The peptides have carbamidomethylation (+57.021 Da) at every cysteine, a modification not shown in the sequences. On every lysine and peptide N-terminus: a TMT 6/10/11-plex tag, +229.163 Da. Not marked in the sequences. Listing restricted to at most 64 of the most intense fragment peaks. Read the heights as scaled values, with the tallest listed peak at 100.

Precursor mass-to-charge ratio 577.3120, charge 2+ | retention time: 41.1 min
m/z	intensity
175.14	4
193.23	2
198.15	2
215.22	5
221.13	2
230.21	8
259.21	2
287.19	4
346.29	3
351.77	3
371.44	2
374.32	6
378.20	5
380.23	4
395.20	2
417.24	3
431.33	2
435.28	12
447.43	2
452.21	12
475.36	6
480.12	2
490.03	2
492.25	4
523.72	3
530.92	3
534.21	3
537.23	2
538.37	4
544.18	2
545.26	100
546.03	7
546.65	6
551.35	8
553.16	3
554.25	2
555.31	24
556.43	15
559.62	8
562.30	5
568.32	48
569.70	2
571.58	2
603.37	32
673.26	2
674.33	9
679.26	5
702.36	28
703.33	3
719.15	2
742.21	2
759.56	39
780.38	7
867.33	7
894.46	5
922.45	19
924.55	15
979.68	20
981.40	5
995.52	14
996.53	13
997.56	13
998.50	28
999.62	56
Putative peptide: GSTQVGYGR
Conf.: almost certain
Calculated monoisotopic mass: 1152.6090 Da; Bond coverage: 8 of 8; Protein match: Large ribosomal subunit protein uL15 (PAPYR_1399, A0ABQ8UV06); Position in protein: 169-177; Protein's organism: Paratrimastix pyriformis; Measured neutral mass: 1152.609 Da
Peak identities:
568.32 → precursor-H2O^2+
759.56 → b6
603.37 → b4
702.36 → b5
979.68 → b8
922.45 → b7
435.28 → y4-NH3
452.21 → y4
674.33 → a5
551.35 → y5
867.33 → y8
780.38 → y7
475.36 → b3
374.32 → b2
378.20 → y3-NH3
215.22 → y2-NH3
679.26 → y6
894.46 → a7
175.14 → y1
287.19 → b1
346.29 → a2
534.21 → y5-NH3
703.33 → b5 iso1
395.20 → y3
259.21 → a1
447.43 → a3

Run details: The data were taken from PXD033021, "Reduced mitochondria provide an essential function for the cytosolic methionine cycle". Sampled organism(s): Paratrimastix pyriformis. Experimental condition: material: cells; tmt channels: differential centrifugation subcellular fractions (LOPIT). Proteins were digested with trypsin. Mass spectrometer Orbitrap Fusion, fragmentation CID. Fragment tolerance: 0.5 m/z.